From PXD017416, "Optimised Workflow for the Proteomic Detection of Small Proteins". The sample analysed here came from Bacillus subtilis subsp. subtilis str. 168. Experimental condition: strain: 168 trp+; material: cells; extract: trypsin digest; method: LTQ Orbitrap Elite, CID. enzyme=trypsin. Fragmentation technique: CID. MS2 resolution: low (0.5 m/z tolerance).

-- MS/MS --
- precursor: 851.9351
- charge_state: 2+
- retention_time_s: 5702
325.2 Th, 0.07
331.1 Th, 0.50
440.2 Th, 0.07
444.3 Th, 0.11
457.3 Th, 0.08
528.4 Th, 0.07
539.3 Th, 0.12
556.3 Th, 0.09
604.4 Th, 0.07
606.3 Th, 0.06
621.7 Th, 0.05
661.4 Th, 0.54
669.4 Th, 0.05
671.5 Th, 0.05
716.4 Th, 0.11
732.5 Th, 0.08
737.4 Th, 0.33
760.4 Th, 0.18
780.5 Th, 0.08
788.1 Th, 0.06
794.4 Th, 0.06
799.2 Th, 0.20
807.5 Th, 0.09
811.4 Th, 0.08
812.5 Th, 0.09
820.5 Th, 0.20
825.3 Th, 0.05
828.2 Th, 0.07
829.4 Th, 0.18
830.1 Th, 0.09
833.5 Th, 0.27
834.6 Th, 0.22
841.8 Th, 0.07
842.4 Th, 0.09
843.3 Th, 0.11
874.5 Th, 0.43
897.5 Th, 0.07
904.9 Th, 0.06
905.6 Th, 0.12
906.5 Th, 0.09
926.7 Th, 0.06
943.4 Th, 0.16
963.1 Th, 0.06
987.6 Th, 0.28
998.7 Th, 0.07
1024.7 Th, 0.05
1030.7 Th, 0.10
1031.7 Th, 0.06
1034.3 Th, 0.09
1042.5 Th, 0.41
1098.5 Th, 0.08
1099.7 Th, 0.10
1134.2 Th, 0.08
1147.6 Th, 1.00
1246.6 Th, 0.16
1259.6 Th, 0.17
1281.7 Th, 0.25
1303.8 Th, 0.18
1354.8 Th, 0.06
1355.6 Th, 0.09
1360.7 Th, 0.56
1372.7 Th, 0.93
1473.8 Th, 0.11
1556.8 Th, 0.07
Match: (+57.02)-ATLGGVC(+57.02)LNVGC(+57.02)IPSK
P(correct): 0.75
Neutral mass: 1701.856 Da
Ions assigned:
- 1147.6: y10
- 1372.7: b13
- 1360.7: y13
- 661.4: y6
- 331.1: y3
- 874.5: y8
- 1042.5: b10
- 737.4: y14^2+
- 987.6: y9
- 829.4: b8
- 760.4: y7
- 1303.8: y12
- 1259.6: b12
- 1246.6: y11
- 943.4: b9
- 843.3: prec-H2O^2+
- 444.3: y4
- 1473.8: y14
- 716.4: b7
- 556.3: b6
- 1355.6: b13-NH3
- 811.4: b8-H2O
- 457.3: b5
- 604.4: y5
- 440.2: b5-NH3
- 325.2: b3-H2O
- 528.4: a6
- 788.1: y15^2+